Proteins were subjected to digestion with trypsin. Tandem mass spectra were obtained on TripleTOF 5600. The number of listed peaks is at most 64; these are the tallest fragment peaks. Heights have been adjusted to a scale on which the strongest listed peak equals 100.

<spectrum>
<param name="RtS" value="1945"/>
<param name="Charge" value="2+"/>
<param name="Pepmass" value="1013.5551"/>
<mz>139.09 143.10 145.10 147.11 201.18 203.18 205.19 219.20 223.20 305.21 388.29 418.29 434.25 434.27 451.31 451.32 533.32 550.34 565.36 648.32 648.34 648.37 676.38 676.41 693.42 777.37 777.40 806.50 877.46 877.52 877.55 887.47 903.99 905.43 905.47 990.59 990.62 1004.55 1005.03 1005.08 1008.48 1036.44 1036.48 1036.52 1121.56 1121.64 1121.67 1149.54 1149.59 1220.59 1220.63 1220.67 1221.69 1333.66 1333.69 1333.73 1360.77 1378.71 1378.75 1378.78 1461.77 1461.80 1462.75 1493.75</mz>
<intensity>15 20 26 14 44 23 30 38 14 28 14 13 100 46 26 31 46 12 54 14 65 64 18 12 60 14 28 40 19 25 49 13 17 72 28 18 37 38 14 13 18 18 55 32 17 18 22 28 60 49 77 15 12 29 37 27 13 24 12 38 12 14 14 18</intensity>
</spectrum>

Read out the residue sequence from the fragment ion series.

The 2+ precursor at m/z 1013.5551 corresponds to a neutral mass of 2025.096 Da.

Here is the y series, read from the C-terminus and starting from water plus a proton (19.018):
y1 451.32: +432.30 = K(+304.21)
y2 565.36: +114.04 = N
y3 693.42: +128.06 = Q
y4 806.50: +113.08 = L/I
y5 877.55: +71.05 = A
y6 990.62: +113.07 = L/I
y7 1121.67: +131.05 = M
y9 1378.78: +257.11 = a gap that could be A + W, or E + Q
From the final y ion to the whole peptide (MH+): 647.32 = a stretch of undetermined residues

b ions read from the N-terminal end; the starting point is a proton (1.007):
b1 434.25: +433.24 = E with the terminal +304.21
b2 533.32: +99.07 = V
b3 648.34: +115.02 = D
b4 777.40: +129.06 = E
b5 905.47: +128.07 = Q
b7 1149.59: +244.12 = a gap that could be F + P, or L/I + M
b8 1220.63: +71.04 = A
b10 1461.77: +241.14 = a gap that could be L/I + Q
Remainder from the last b ion to MH+ minus water: 546.32 = a stretch of undetermined residues

Peptide matched to the spectrum: [+304.2054]-EVDEQMLAIQNK[+304.2054], computed mass 2025.103 Da. The steps do not tell L from I, so the letters chosen there are not shown by the ladders.

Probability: 0.99
Annotated peaks: y1 at 451.32; y2 at 565.36; y3 at 693.42; y4 at 806.50; y5 at 877.55; y6 at 990.62; y7 at 1121.67; y9 at 1378.78; b1 at 434.25; b2 at 533.32; b3 at 648.34; b4 at 777.40; b5 at 905.47; b6 at 1036.48; b7 at 1149.59; b8 at 1220.63; b9 at 1333.69; b10 at 1461.77; y9-H2O at 1360.77; a5 at 877.46; p-H2O++ at 1004.55; p-NH3++ at 1005.03; tag ion at 305.21